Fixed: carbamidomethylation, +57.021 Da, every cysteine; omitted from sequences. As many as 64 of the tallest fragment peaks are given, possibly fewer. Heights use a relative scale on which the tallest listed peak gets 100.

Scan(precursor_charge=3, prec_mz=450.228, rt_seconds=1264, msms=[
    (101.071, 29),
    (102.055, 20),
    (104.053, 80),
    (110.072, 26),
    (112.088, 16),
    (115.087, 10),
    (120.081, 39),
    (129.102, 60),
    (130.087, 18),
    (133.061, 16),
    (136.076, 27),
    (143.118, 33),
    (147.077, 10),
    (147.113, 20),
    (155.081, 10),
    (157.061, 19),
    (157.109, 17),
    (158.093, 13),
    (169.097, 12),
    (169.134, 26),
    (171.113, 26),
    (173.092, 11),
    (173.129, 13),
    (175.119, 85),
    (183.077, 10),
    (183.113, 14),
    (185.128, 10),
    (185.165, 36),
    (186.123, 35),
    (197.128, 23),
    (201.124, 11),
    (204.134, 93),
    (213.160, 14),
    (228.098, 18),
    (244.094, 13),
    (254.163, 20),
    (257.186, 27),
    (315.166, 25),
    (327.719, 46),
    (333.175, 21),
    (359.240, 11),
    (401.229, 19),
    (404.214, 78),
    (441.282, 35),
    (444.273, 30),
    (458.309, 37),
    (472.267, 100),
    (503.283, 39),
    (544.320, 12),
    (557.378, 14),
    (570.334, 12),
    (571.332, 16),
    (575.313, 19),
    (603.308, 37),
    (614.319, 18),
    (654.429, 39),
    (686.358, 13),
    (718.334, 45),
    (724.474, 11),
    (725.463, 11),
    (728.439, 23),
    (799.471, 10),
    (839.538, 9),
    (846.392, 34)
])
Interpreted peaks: [(101.07, "Q immonium"), (102.06, "E immonium"), (104.05, "M immonium"), (112.09, "R-NH3 immonium"), (120.08, "F immonium"), (129.10, "y(1)-H2O"), (130.09, "y(1)-NH3"), (147.11, "y(1)"), (186.12, "y(2)-H2O"), (204.13, "y(2)"), (254.16, "b(2)"), (315.17, "y(3)-H2O"), (333.18, "y(3)"), (401.23, "b(3)"), (404.21, "y(4)"), (444.27, "a(4)"), (472.27, "b(4)"), (503.28, "y(5)"), (575.31, "a(5)"), (603.31, "b(5)"), (614.32, "y(6)-NH3"), (718.33, "b(6)"), (846.39, "b(7)")]
Peptide call: RPFAMDQVAEGK
Estimated probability: 99%
PTMs: none | Chemical formula: C58H93N17O18S | Share of listed intensity explained: 52% | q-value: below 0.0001 | Taxon: Myxococcus xanthus | Neutral mass: 1347.662 Da | Order not fixed by the main ion series: R1-P2

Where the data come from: The specimen is from Myxococcus xanthus DK 1622. Sample conditions: strain: DK1622 derivative. Enzymatic digestion was performed using trypsin. The measurements were made on Q Exactive.